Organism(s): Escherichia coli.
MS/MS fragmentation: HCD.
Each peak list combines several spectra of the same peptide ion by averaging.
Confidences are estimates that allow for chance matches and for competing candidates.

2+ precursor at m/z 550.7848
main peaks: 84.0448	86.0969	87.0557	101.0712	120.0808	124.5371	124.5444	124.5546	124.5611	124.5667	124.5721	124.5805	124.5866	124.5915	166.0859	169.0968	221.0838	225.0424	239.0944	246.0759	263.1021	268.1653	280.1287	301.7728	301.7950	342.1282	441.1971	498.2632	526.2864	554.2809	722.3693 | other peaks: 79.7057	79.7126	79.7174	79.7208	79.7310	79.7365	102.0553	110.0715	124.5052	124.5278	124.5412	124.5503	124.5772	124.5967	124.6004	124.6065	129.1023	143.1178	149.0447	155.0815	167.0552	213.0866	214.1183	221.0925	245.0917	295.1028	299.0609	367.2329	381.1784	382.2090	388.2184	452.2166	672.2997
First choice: VPDELPAVNF (99%)
Modifications: none
Theoretical neutral mass: 1099.5550 Da
Matched intensity: 44%
Cleavages seen: 5 of 9
Protein's organism: Escherichia coli
Order not fixed by the main ion series: V1-E4, P6-A7
Fragment assignments: 84.0448 immonium E-H2O | 86.0969 immonium L/I | 87.0557 immonium N | 102.0553 immonium E | 120.0808 immonium F | 166.0859 y1 | 263.1021 y2-NH3 | 268.1653 internal PAV | 280.1287 y2 | 342.1282 internal PDE | 382.2090 internal PAVN | 441.1971 b4 | 526.2864 a5 | 554.2809 b5 | 722.3693 b7